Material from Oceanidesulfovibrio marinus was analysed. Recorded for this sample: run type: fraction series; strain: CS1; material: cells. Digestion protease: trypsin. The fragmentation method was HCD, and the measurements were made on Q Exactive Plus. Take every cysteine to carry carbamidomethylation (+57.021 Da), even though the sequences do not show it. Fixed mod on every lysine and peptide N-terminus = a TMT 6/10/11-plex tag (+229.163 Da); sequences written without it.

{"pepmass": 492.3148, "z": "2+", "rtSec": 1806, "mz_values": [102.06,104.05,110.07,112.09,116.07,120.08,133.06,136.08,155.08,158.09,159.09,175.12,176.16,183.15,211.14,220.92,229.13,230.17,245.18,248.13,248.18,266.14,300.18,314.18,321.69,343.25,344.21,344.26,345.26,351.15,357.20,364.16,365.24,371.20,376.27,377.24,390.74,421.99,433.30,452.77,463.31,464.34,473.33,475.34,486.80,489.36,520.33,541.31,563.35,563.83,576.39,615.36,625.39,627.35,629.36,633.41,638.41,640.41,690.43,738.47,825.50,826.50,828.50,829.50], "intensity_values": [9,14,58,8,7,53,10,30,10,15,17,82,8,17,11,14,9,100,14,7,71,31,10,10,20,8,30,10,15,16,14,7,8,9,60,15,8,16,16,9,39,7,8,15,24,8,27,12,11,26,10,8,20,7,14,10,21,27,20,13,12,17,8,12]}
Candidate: NPLALAR
Match probability: 0.90
Modified residues: only the fixed ones | Elemental formula: C41[13C]4H79N12[15N]O11 | Bonds covered: 4 of 6 | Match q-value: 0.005 | Precursor neutral mass: 982.615 Da | Order taken from the database: P2-A4
Matched peaks: whole tag 230.17 | y1 175.12 | b1 344.21 | y6 640.41 | b4 625.39 | y1-NH3 158.09 | b5 738.47 | y2-NH3 229.13 | imm R-NH3 112.09